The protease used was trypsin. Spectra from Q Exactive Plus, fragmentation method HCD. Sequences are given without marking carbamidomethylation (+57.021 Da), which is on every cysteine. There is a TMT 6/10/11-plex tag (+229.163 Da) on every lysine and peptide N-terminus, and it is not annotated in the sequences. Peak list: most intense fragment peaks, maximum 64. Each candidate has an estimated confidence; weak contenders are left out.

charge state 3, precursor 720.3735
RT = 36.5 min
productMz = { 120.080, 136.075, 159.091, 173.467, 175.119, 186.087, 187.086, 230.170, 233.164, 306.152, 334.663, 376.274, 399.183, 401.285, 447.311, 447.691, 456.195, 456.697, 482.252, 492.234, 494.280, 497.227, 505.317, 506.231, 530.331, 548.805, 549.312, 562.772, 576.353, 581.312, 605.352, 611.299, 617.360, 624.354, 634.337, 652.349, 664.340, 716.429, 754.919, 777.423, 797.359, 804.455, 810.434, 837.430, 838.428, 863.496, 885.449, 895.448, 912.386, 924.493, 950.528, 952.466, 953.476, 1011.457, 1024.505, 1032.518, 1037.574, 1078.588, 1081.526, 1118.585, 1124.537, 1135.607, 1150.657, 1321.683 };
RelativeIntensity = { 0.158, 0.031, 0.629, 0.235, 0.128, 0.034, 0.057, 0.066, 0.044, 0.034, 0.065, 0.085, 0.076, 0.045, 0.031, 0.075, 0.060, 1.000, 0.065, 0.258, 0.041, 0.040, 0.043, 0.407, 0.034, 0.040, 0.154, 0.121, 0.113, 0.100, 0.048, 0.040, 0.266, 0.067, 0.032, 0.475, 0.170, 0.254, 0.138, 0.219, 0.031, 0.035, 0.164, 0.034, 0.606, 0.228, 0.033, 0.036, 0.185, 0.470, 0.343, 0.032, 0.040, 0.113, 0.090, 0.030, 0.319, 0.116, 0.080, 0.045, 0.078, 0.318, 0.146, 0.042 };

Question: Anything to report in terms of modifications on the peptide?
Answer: No, none to report.

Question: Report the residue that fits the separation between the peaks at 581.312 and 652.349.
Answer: It works out to 71.037, which fits alanine (A) (residue mass 71.037).

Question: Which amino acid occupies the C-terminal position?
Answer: Residue: arginine (R).

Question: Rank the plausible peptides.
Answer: YTSAWWGQSFVSELLR
ID confidence: near certain

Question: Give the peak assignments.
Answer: 159.09 is imm W, 838.43 is b5, 652.35 is b4, 950.53 is y8, 1135.61 is y10, 617.36 is y5, 716.43 is y6, 863.50 is y7, 810.43 is a5, 120.08 is imm F, 175.12 is y1, 1078.59 is y9, 581.31 is b3, 1024.51 is b6, 1081.53 is b7, 624.35 is a4, 230.17 is whole tag, 401.29 is y3, 1118.59 is y10-17, 1321.68 is y11, 494.28 is b2, 530.33 is y4, 186.09 is int(GQ), 634.34 is b4-18, 136.08 is imm Y

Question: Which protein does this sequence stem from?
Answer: Trehalose-6-phosphate synthase (CTHT_0019220, G0S308, Chaetomium thermophilum), residues 462 to 477.